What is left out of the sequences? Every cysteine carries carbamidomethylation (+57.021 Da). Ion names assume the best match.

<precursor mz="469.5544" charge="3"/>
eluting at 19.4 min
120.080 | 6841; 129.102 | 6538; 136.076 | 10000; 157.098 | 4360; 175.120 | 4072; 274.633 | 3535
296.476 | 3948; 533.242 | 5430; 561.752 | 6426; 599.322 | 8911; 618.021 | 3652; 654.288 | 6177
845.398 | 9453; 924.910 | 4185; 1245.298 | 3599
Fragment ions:
m/z 136.076: Imm-Y
m/z 845.398: y7
m/z 599.322: y5
m/z 129.102: a2
m/z 561.752: y10²⁺
m/z 654.288: y13²⁺
m/z 533.242: y9²⁺
m/z 157.098: b2
m/z 175.120: y1
Match: VGGAGGYDMSTHVR, secure, 99%
PTMs: none
Elemental formula: C58H91N19O20S
Intensity explained: 70%
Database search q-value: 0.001
Protein match: Phosphatidylinositol-binding clathrin assembly protein unc-11 (unc-11, Q9XZI6)
Residues: 128-141
Observed mass: 1405.641 Da

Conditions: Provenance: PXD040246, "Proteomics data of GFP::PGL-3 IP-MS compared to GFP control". The biological material was derived from Caenorhabditis elegans. Sample conditions: material: embryos; treatment: heat stress (26 °C); extract: GFP-Trap immunoprecipitation. Enzyme used for proteolysis: trypsin. Setup: Orbitrap Exploris 480, HCD.